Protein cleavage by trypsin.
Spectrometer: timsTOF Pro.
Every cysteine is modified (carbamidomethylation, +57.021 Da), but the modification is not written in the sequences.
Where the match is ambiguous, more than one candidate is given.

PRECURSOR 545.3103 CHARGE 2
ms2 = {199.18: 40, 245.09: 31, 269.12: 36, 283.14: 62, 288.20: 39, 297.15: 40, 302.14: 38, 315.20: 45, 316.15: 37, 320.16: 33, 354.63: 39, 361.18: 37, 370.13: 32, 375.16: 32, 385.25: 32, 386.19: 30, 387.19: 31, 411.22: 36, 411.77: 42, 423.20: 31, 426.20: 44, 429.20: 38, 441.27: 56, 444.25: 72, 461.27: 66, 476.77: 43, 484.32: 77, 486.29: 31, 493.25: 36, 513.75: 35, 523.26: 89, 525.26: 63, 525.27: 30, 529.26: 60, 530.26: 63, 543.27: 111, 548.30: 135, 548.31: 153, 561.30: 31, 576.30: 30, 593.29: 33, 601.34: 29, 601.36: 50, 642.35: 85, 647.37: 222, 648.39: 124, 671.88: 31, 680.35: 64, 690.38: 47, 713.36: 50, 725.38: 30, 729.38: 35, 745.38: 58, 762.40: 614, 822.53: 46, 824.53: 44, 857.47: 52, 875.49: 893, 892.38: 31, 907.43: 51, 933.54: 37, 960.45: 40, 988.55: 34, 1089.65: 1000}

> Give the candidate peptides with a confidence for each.
* TLLDVSQVSK [0.99]

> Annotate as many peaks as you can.
315.20 -> y_3-H2O, 441.27 -> internal LLDV, 444.25 -> y_4-NH3, 461.27 -> y_4, 548.30 -> y_5, 647.37 -> y_6, 745.38 -> y_7-NH3, 762.40 -> y_7, 857.47 -> y_8-H2O, 875.49 -> y_8